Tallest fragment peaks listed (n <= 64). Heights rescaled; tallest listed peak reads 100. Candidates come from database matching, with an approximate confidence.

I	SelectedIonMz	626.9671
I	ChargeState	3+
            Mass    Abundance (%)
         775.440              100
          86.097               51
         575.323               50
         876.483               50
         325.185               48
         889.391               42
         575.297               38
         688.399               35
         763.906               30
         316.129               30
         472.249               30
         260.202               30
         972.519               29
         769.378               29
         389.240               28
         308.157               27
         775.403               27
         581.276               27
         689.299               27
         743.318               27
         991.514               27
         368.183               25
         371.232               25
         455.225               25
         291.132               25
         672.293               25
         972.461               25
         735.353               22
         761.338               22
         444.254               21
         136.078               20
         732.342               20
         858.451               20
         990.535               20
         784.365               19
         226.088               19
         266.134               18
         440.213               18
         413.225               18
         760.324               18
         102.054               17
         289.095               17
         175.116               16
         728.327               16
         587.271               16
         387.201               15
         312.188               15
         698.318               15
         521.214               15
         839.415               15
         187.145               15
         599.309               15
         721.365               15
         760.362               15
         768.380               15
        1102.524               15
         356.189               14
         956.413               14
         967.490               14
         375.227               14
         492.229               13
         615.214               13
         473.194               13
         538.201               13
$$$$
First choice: NPLFC[Carbamidomethyl]GAENTSLWELK
Estimated confidence: confident
Modifications: carbamidomethylation on C5; Matched intensity: 50%; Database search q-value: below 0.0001; From protein: CCAAT/enhancer-binding protein zeta (CEBPZ, Q03701); Position in protein: 702-717; Organism: Homo sapiens; Neutral mass: 1877.879 Da; Stretches of unproven order: N1-L3, C5-G6, A7-E8, L15-K16
Peaks accounted for: {"y6": 775.440, "immonium L/I": 86.097, "y4": 575.323, "y7": 876.483, "b3": 325.185, "b8": 889.391, "y5": 688.399, "int(WE)": 316.129, "b4": 472.249, "y2": 260.202, "y8-18": 972.519, "y3": 389.240, "b3-17": 308.157, "b6": 689.299, "b7-17": 743.318, "y3-18": 371.232, "b4-17": 455.225, "b6-17": 672.293, "y8": 990.535, "immonium E": 102.054, "int(C[Carbamidomethyl]GA)": 289.095, "int(SLW)": 387.201, "y9-17": 1102.524}

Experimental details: Sample source (organism): Homo sapiens. Protease: trypsin. Mass spectrometer used: TripleTOF 5600.